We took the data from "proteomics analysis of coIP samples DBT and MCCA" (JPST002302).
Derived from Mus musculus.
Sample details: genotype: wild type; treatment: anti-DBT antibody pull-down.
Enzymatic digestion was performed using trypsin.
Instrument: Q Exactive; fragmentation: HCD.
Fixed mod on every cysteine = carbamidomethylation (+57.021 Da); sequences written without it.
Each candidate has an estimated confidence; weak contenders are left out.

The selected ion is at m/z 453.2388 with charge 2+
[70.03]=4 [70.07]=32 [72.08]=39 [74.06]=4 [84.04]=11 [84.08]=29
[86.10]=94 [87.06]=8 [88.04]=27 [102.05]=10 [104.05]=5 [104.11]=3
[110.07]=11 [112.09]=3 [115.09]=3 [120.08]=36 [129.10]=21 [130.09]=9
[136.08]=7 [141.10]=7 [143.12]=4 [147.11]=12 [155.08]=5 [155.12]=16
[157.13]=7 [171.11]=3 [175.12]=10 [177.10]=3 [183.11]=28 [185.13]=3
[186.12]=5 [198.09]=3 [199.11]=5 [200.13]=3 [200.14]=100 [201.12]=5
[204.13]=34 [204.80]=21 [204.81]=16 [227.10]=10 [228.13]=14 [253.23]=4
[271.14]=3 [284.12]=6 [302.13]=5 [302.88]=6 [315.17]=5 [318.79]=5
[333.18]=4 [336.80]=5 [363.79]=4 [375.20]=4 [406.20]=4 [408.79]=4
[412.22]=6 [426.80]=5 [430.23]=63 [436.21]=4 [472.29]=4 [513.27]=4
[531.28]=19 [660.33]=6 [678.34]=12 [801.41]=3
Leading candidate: NLFTPEGK (very strong)
Theoretical neutral mass: 904.4654 Da
Precursor error: -2.6 ppm
Intensity explained: 66%
Backbone bonds with an ion: 6 of 7
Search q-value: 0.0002
Protein's organism: Mus musculus
Observed mass: 904.463 Da
Fragment annotation: 200.14 = a(2), 86.10 = imm. L/I, 430.23 = y(4), 120.08 = imm. F, 204.13 = y(2), 70.07 = imm. P, 84.08 = imm. K-NH3, 129.10 = y(1)-H2O, 531.28 = y(5), 228.13 = b(2), 678.34 = y(6), 147.11 = y(1), 84.04 = imm. E-H2O, 227.10 = int(PE), 102.05 = imm. E, 130.09 = y(1)-NH3, 87.06 = a(1), 660.33 = y(6)-H2O, 412.22 = y(4)-H2O, 284.12 = int(PEG), 315.17 = y(3)-H2O, 199.11 = int(TP), 186.12 = y(2)-H2O, 74.06 = imm. T, 513.27 = y(5)-H2O, 333.18 = y(3), 375.20 = b(3), 171.11 = int(TP-CO)